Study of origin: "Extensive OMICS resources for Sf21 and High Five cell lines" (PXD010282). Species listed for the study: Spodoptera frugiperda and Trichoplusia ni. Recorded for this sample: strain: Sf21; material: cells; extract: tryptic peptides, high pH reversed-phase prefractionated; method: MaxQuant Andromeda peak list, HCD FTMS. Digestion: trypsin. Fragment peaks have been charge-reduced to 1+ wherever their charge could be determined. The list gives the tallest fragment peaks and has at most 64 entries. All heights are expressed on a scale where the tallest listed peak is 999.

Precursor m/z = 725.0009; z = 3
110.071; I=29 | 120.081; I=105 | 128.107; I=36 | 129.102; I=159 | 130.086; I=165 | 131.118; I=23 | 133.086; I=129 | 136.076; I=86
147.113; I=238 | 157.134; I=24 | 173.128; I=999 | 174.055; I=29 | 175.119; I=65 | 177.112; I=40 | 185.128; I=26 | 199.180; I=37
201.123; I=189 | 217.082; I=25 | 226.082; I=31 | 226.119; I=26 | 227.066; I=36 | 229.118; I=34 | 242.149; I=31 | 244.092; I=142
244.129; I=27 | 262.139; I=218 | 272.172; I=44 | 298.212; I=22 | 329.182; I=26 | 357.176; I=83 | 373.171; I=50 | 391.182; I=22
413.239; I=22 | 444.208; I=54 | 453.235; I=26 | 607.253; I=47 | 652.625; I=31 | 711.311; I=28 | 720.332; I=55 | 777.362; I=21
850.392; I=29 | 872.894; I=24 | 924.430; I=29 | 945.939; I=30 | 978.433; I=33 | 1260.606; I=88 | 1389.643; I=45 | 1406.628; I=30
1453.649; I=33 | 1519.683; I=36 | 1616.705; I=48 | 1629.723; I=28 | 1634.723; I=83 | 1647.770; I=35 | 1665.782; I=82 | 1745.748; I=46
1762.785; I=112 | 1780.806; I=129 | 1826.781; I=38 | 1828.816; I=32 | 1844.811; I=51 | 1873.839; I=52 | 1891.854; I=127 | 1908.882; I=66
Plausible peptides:
1. SLQDIIAILGM(+15.99)DELSEEDK with a calcium ion in place of two protons (+37.947 Da); the site is not settled (prob. 90%)
Fragment ions: y1 147.11; y2 262.14; y3 391.18; y5 607.25; y6 720.33; y14 1616.71; y16 1844.81; b2 201.12; b3 329.18; b4 444.21; b13 1453.65; y1-H2O 129.10; y1-NH3 130.09; y2-H2O 244.13; y3-H2O 373.17; y15-CH4SO 1665.78; y16-CH4SO 1780.81; y17-CH4SO 1908.88; y17-NH3(2+) 978.43; b12-CH4SO 1260.61; a2 173.13; int. IA-CO 157.13; int. IA 185.13; int. SE 217.08; int. DI 229.12; int. LQ 242.15; int. QD 244.09; int. IIA 298.21; int. LQD 357.18; int. DIIA 413.24